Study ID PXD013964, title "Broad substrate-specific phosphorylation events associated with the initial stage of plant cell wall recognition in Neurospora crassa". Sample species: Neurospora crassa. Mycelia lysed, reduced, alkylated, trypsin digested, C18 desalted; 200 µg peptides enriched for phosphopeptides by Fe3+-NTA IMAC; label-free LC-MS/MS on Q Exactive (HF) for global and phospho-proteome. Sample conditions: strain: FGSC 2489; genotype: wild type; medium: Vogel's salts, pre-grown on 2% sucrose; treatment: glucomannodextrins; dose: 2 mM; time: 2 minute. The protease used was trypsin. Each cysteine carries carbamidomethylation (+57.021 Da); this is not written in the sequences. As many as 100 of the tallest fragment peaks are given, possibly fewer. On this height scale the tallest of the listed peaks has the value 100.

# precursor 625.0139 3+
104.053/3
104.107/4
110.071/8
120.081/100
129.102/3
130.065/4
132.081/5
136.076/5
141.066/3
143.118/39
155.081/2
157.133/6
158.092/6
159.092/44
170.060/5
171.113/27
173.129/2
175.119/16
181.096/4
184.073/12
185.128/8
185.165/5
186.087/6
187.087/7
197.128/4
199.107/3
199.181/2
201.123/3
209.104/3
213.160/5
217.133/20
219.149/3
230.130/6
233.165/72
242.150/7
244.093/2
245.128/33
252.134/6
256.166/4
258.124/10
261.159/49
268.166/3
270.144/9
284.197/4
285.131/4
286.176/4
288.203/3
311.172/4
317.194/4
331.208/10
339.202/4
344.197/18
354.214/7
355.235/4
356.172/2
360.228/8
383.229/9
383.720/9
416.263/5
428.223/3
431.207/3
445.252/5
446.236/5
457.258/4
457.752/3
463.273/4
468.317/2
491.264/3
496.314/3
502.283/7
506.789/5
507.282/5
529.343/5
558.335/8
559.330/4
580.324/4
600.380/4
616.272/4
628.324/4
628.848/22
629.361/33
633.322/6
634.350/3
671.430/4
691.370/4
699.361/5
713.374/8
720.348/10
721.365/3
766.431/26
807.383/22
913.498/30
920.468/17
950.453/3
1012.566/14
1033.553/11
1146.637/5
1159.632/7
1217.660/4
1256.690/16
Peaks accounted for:
m/z 175.119: y1
m/z 331.208: y3
m/z 445.252: y4
m/z 558.335: y5
m/z 766.431: y7
m/z 383.720: y7++
m/z 913.498: y8
m/z 457.258: y8++
m/z 1012.566: y9
m/z 506.789: y9++
m/z 1159.632: y10
m/z 580.324: y10++
m/z 1256.690: y11
m/z 628.848: y11++
m/z 261.159: b2
m/z 360.228: b3
m/z 158.092: y1-NH3
m/z 428.223: y4-NH3
m/z 713.374: y12-NH3++
m/z 233.165: a2
m/z 143.118: int. VA-CO
m/z 157.133: int. AI-CO
m/z 171.113: int. VA
m/z 185.128: int. AI
m/z 185.165: int. LV-CO
m/z 209.104: int. HA
m/z 213.160: int. LV
m/z 217.133: int. PF-CO
m/z 230.130: int. AW-CO
m/z 245.128: int. PF
m/z 258.124: int. AW
m/z 284.197: int. LVA
m/z 344.197: int. PFV
m/z 356.172: int. FHA
m/z 431.207: int. WPF
m/z 491.264: int. PFVF
m/z 628.324: int. PFVFH
m/z 699.361: int. PFVFHA
m/z 110.071: Imm-H
m/z 120.081: Imm-F
m/z 159.092: Imm-W
Interpretation: FLVAWPFVFHAINGVR
Assignment confidence: 99%
Formula: C94H133N23O18
Share of listed intensity explained: 67%
Backbone bonds with an ion: 11 of 15
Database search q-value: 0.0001
Protein: Succinate dehydrogenase cytochrome b560 subunit (tca-11, Q7S1S2)
Location: 128-143
Neutral mass: 1872.020 Da
Stretches of unproven order: F1-L2, A4-W5, H10-A11, G14-V15